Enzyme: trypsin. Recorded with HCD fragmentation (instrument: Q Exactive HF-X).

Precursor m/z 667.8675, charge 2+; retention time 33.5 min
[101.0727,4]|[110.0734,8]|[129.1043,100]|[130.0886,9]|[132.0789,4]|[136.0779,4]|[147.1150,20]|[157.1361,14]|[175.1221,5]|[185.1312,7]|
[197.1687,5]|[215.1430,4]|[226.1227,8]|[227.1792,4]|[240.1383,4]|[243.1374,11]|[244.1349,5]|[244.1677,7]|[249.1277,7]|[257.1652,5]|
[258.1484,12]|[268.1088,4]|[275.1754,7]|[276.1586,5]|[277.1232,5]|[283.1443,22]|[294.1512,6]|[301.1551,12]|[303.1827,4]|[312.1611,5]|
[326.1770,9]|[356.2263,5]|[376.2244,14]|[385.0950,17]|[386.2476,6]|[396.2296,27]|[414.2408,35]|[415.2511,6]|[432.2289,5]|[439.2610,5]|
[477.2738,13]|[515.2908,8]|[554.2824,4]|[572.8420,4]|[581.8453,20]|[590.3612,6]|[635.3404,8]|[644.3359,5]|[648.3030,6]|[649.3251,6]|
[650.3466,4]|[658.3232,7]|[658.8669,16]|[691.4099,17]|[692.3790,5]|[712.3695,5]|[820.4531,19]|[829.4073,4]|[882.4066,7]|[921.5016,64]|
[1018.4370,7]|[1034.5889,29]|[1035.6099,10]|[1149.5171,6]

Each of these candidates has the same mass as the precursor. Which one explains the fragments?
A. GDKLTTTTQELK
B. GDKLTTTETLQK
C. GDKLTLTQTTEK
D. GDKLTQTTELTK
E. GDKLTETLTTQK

It is E, GDKLTETLTTQK. Matched b and y ions by option: 8 for A, 9 for B, 9 for C, 9 for D and 14 for E.

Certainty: 90%
Fragment ions: 101.0727 = imm(Q), 129.1043 = y1-H2O, 130.0886 = y1-NH3, 147.1150 = y1, 215.1430 = int LT, 244.1349 = int DK, 257.1652 = y2-H2O, 258.1484 = y2-NH3, 275.1754 = y2, 283.1443 = b3-H2O, 301.1551 = b3, 376.2244 = y3, 386.2476 = a4, 396.2296 = b4-H2O, 414.2408 = b4, 477.2738 = y4, 515.2908 = b5, 572.8420 = y10-H2O^2+, 581.8453 = y10^2+, 590.3612 = y5, 644.3359 = b6, 658.8669 = p-H2O^2+, 691.4099 = y6, 820.4531 = y7, 921.5016 = y8, 1034.5889 = y9